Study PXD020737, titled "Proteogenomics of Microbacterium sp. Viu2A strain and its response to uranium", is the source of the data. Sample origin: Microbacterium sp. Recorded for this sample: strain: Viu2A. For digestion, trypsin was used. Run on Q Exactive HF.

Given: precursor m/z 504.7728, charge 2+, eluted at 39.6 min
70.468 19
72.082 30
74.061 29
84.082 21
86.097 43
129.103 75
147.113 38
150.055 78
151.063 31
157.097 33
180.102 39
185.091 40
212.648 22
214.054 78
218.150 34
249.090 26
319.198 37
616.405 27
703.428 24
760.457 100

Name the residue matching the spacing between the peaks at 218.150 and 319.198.
Observed 101.048, residue mass 101.048, matched to threonine (T).

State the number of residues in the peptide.
Residues: 10.

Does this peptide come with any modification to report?
Yes; oxidation on M2.

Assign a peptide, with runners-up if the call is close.
TM[+15.9949]GSLALTAK
Estimated confidence: 99%

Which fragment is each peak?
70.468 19 unknown
72.082 30 unknown
74.061 29 a1
84.082 21 K-NH3 immonium
86.097 43 L/I immonium
129.103 75 y1-H2O
147.113 38 y1
150.055 78 unknown
151.063 31 unknown
157.097 33 unknown
180.102 39 unknown
185.091 40 b2-CH4SO
212.648 22 unknown
214.054 78 unknown
218.150 34 y2
249.090 26 b2
319.198 37 y3
616.405 27 y6
703.428 24 y7
760.457 100 y8